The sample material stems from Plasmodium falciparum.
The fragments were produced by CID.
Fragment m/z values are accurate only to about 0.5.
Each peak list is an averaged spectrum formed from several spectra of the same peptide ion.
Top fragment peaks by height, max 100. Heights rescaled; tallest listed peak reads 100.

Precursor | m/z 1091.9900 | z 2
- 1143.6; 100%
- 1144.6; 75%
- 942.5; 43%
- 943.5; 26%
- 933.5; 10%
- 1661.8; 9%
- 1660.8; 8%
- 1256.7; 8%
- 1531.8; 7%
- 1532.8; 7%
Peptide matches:
- LDT(+79.97)IEC(+57.02)DIPINEELSWR: 90%
Modified residues: phosphorylation on T3 and carbamidomethylation on C6; Monoisotopic mass: 2181.9654 Da; Explained intensity: 100%; Bonds covered: 5 of 16
Peak assignments: 933.5 = y7, 942.5 = b8-H3PO4, 943.5 = b8-H3PO4 M+1, 1143.6 = y9, 1144.6 = y9 M+1, 1256.7 = y10, 1531.8 = y12, 1532.8 = y12 M+1, 1660.8 = y13, 1661.8 = y13 M+1